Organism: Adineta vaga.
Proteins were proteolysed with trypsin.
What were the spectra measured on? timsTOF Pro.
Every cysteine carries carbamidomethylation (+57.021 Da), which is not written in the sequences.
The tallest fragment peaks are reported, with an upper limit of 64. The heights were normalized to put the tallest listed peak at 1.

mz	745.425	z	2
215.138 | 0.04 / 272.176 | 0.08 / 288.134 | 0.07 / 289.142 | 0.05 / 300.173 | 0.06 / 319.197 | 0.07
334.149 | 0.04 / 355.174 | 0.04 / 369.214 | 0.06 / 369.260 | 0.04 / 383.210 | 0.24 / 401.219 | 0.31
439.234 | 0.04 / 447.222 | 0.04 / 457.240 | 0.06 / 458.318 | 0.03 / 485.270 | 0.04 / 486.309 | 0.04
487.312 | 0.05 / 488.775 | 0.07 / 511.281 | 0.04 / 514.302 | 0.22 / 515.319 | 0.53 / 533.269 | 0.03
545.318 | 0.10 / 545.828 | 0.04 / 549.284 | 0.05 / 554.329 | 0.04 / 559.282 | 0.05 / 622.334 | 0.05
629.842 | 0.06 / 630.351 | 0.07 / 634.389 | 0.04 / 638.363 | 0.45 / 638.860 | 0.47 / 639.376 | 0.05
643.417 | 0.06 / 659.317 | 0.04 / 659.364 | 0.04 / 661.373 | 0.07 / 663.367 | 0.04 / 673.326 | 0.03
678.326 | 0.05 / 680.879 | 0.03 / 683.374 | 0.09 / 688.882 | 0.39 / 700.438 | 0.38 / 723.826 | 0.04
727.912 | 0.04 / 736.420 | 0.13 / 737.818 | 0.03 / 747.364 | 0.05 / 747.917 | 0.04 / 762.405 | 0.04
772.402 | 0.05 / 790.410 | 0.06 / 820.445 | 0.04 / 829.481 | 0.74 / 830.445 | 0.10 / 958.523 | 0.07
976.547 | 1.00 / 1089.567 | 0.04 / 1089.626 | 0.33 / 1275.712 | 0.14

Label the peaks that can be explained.
y_3+ = 319.197 | y_5+ = 515.319 | y_6+ = 643.417 | y_7+ = 700.438 | y_8+ = 829.481 | y_9+ = 976.547 | y_9++ = 488.775 | y_10+ = 1089.626 | y_10++ = 545.318 | y_11+ = 1275.712 | y_11++ = 638.363 | y_12++ = 688.882 | b_2+ = 215.138 | b_3+ = 401.219 | b_4+ = 514.302 | b_5+ = 661.373 | b_6+ = 790.410 | y_9-H2O+ = 958.523 | y_11-NH3++ = 629.842 | b_3-H2O+ = 383.210 | b_6-H2O+ = 772.402 | b_12-H2O++ = 663.367 | a_4+ = 486.309 | precursor-H2O++ = 736.420 | internal WL-CO = 272.176 | internal TW = 288.134 | internal WL = 300.173 | internal PVTA = 369.214 | internal LFEG = 447.222 | y_11++ 13C = 638.860

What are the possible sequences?
1. ITWLFEGKPVTAK (0.99)

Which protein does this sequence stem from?
Ig-like domain-containing protein (EDS130_LOCUS40038, A0A815Q749, Adineta ricciae), residues 9466 to 9478 (shared; other genes: 9).

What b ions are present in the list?
b2, b3, b4, b5 and b6.

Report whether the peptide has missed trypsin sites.
Zero.

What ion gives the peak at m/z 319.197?
m/z 319.197: y_3+, the last 3 residues (TAK), charge 1+.